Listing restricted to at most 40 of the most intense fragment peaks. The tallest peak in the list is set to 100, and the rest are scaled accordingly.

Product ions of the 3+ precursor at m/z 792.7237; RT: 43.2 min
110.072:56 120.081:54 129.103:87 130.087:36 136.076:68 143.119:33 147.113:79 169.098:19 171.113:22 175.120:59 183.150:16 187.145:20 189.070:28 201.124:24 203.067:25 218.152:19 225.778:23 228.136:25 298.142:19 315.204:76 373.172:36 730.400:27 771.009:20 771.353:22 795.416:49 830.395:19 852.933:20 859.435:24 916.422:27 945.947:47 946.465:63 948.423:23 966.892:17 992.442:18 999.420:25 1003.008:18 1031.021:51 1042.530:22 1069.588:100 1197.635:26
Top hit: DSIGLGEDGPTHQPIEHLASFR
Probability correct: 99%
Modifications: none; Chemical formula: C103H158N30O35; Theoretical neutral mass: 2375.1506 Da; Error: -0.6 ppm; Intensity explained: 48%; Backbone bonds with an ion: 11 of 21; Neutral mass: 2375.149 Da; Specificity: one end was not made by the enzyme; Order not shown by the fragments: D1-S2, G6-E7, G9-H12, P14-I15, H17-F21
Fragment assignments: 110.072 is immonium H, 120.081 is immonium F, 143.119 is internal IG-CO, 171.113 is internal IG, 175.120 is y1, 201.124 is internal SI, 203.067 is b2, 228.136 is internal GLG, 298.142 is b3-H2O, 373.172 is b4, 730.400 is y6, 795.416 is y14 2+, 852.933 is y15 2+, 859.435 is y7, 945.947 is y17 2+, 1031.021 is y19 2+, 1069.588 is y9, 1197.635 is y10

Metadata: The digesting enzyme was trypsin. Peptides were fragmented with HCD.